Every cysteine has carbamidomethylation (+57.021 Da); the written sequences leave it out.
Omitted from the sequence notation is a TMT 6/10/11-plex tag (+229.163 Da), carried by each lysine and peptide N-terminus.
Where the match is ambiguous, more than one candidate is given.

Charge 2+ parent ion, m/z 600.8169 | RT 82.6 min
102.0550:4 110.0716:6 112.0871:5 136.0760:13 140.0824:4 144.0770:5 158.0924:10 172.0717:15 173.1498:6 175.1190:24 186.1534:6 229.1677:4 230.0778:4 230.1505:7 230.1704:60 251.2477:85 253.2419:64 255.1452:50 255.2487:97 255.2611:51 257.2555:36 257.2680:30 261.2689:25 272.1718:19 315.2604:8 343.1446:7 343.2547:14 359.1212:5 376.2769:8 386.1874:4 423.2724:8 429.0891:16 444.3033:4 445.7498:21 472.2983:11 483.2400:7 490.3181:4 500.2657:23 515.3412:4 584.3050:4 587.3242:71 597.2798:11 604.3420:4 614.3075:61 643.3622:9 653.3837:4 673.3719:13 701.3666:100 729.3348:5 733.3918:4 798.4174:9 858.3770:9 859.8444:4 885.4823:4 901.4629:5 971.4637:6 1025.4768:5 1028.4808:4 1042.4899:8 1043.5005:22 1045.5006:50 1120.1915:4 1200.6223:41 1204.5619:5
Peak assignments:
ion	m/z
Imm-E	102.0550
Imm-R-NH3	112.0871
y1-NH3	158.0924
y1	175.1190
whole tag	230.1704
y2-NH3	255.1452
y2	272.1718
a1	315.2604
internal NPM	343.1446
b1	343.2547
internal EDN	359.1212
y3-NH3	386.1874
a2	444.3033
b2	472.2983
y4-NH3	483.2400
y4	500.2657
b3	587.3242
y5-NH3	597.2798
y5	614.3075
a4	673.3719
b4	701.3666
y6	729.3348
b5	798.4174
y7	858.3770
prec	1200.6223
Interpretation: LEDNPMPR
Estimated confidence: 0.99
PTMs: only the fixed ones | Elemental formula: C48[13C]4H86N13[15N]O16S | Precursor error: +1.7 ppm | Matched intensity: 47% | Residues the ladder does not order: none

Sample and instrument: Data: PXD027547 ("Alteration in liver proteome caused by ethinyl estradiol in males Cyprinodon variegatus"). Sample: Cyprinodon variegatus. The sample: run type: fraction series; material: liver; sex: male; TMT mix: 5 ethinyl estradiol 100 ng/L pools and 5 solvent control (DMSO) pools; time: 7 days exposure. Digested with trypsin. Acquisition was done on LTQ Orbitrap Elite.